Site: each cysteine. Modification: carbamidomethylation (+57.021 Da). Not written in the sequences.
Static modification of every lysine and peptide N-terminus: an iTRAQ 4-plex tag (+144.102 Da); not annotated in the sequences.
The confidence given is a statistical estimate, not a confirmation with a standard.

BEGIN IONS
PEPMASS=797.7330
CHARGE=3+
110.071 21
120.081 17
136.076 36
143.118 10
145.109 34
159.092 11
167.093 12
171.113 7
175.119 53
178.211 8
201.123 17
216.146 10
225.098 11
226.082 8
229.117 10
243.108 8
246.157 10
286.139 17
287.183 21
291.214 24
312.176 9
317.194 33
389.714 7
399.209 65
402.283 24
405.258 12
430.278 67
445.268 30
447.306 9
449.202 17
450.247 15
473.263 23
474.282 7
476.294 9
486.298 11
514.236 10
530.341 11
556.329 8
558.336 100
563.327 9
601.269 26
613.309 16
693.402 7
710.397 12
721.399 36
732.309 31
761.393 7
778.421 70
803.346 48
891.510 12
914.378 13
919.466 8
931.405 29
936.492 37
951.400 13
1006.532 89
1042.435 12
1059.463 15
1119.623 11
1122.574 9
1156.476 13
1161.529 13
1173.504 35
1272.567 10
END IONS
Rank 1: TAIQYGIDIVNQQAMSDSHR (prob. 0.99)
Monoisotopic mass: 2390.1770 Da
Matched intensity: 74%
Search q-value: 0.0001
From protein: Long-chain-fatty-acid--CoA ligase ACSBG2 (Acsbg2, Q2XU92)
Species: Mus musculus
Termini: one end was not made by the enzyme
Order not shown by the fragments: none
Assigned peaks:
- imm(H), 110.071
- imm(Y), 136.076
- int GI-CO, 143.118
- cleaved tag, 145.109
- int GI, 171.113
- y1, 175.119
- int ID-CO, 201.123
- int SH, 225.098
- int ID, 229.117
- int NQ, 243.108
- b1, 246.157
- int GID, 286.139
- y2, 312.176
- b2, 317.194
- y3, 399.209
- a3, 402.283
- b3, 430.278
- int YGID, 449.202
- y4, 514.236
- a4, 530.341
- b4, 558.336
- y5, 601.269
- a5, 693.402
- b5, 721.399
- y6, 732.309
- b6-NH3, 761.393
- b6, 778.421
- y7, 803.346
- b7, 891.510
- y8-NH3, 914.378
- y8, 931.405
- b8, 1006.532
- y9-NH3, 1042.435
- y9, 1059.463
- b9, 1119.623
- y10-NH3, 1156.476
- y10, 1173.504
- y11, 1272.567

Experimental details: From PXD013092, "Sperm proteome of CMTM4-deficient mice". organism=Mus musculus. Sample details: material: sperm; itraq mix: Cmtm4 knockout and wild type. The proteins had been digested by trypsin. The experiment used Q Exactive as its mass spectrometer.